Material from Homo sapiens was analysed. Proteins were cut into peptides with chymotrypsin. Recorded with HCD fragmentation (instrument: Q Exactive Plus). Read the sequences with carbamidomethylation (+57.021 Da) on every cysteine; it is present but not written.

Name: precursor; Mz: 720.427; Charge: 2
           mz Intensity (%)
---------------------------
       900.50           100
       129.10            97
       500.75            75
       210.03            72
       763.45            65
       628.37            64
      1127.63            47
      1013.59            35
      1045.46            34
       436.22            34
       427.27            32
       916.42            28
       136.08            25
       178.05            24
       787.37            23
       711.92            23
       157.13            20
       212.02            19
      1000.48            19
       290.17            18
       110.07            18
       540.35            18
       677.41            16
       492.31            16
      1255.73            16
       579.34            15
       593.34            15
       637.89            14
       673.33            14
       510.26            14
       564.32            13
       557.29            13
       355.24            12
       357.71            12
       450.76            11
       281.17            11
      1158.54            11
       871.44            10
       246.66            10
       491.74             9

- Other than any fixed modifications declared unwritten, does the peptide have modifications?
  No reportable modification.

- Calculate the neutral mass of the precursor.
  The neutral mass is 1438.839 Da, from (m/z − 1.00728) × 2.

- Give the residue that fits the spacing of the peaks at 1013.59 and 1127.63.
  Observed difference: 114.04. Matching residue: asparagine (N). Residue mass: 114.04.

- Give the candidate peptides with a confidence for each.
  AIKNIHGIRTGLF [very high]

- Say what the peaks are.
  593.34 [y5] | 763.45 [y7] | 900.50 [y8] | 450.76 [y8^2] | 1013.59 [y9] | 1127.63 [y10] | 564.32 [y10^2] | 1255.73 [y11] | 628.37 [y11^2] | 427.27 [b4] | 540.35 [b5] | 677.41 [b6] | 637.89 [b12^2] | 157.13 [a2] | 711.92 [prec-NH3^2] | 110.07 [Imm-H]

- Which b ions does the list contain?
  b4, b5, b6 and b12.

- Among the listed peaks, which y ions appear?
  y5, y7, y8, y9, y10 and y11.

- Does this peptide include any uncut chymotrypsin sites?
  The enzyme failed to cut after L12, giving a count of 1.

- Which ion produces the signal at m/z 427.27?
  Ion: b4. m/z: 427.27. Corresponds to the first 4 residues (AIKN), charge 1+.